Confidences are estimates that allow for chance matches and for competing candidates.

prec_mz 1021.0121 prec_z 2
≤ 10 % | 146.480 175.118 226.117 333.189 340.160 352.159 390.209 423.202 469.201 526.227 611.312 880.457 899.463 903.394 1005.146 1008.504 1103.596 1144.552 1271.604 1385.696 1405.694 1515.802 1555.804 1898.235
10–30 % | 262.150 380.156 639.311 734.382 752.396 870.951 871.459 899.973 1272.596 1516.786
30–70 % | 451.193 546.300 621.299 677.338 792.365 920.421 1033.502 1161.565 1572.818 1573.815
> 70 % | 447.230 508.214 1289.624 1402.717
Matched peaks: 175.12 y1 +R | 262.15 y2 +S | 333.19 y3 +A | 390.21 y4 +G | 447.23 y5 +G | 546.30 y6 +V | 677.34 y7 +M | 792.37 y8 +D | 920.42 y9 +Q | 1033.50 y10 +I | 1161.57 y11 +Q | 1289.62 y12 +Q | 1402.72 y13 +L | 1515.80 y14 +L | 1572.82 y15 +G | 870.95 y17²⁺ +PA | 899.46 y18²⁺ +G | 469.20 b6 | 526.23 b7 +G | 639.31 b8 +L | 752.40 b9 +L | 880.46 b10 +Q | 1008.50 b11 +Q | 903.39 y9-NH3 | 1144.55 y11-NH3 | 1271.60 y12-H2O | 1272.60 y12-NH3 | 1385.70 y13-NH3 | 1555.80 y15-NH3 | 380.16 b5-H2O | 451.19 b6-H2O | 508.21 b7-H2O | 621.30 b8-H2O | 734.38 b9-H2O | 1103.60 b12-H2O | 611.31 a8 | 226.12 internal GPA | 871.46 y17²⁺+i | 1573.82 y15+i
Likeliest peptide: EGGGPAGLLQQIQDMVGGASR [near certain, 99%]
Chemical formula: C84H141N27O30S | Calculated mass: 2040.0058 Da | Explained intensity: 93% | Bond coverage: 17 of 20 | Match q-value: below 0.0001 | Protein: Class II aldolase/adducin N-terminal domain-containing protein (NEZAVI_LOCUS7569, A0A9P0H9I8) | Location: 79-99 | Precursor neutral mass: 2040.010 Da | Stretches of unproven order: E1-G3, P5-A6

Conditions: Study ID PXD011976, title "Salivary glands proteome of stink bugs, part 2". Taxonomy: Nezara viridula. Enzymatic digestion was performed using trypsin. Spectrometer: Q Exactive Plus.